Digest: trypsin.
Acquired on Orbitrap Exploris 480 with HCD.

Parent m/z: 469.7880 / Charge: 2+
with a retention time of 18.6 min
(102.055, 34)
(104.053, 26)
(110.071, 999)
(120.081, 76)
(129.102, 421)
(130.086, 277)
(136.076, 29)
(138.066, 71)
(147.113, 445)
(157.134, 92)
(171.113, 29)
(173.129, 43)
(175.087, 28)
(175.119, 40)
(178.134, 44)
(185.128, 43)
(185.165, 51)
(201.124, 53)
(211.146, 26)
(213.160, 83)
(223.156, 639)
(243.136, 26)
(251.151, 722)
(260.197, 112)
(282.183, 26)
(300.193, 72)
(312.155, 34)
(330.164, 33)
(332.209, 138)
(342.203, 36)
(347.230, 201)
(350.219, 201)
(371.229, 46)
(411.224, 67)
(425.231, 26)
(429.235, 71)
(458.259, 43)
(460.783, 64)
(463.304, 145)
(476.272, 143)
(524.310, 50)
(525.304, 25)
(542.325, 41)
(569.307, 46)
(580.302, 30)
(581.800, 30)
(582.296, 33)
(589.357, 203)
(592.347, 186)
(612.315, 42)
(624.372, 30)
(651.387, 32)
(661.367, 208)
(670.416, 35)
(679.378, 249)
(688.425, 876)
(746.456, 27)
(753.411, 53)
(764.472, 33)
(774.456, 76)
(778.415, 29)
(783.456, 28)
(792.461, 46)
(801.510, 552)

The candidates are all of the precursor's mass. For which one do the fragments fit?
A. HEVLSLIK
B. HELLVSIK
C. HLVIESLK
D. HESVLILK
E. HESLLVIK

C: HLVIESLK. Matching the b and y ions to the spectrum gives 5 for A, 7 for B, 13 for C, 5 for D and 6 for E.

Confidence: 99%
Labelled peaks: 110.071 = immonium H; 688.425 = y6; 251.151 = b2; 223.156 = a2; 801.510 = y7; 147.113 = y1; 129.102 = y1-H2O; 130.086 = y1-NH3; 679.378 = b6; 661.367 = b6-H2O; 589.357 = y5; 350.219 = b3; 347.230 = y3; 592.347 = b5; 463.304 = b4; 476.272 = y4; 332.209 = b3-H2O; 260.197 = y2; 213.160 = int. LV; 774.456 = b7-H2O; 429.235 = int. VIES; 460.783 = p-H2O 2+; 201.124 = int. SL; 185.165 = int. LV-CO; 792.461 = b7; 173.129 = int. SL-CO; 458.259 = y4-H2O; 342.203 = int. VIE; 670.416 = y6-H2O; 102.055 = immonium E; 764.472 = a7; 651.387 = a6; 243.136 = int. IE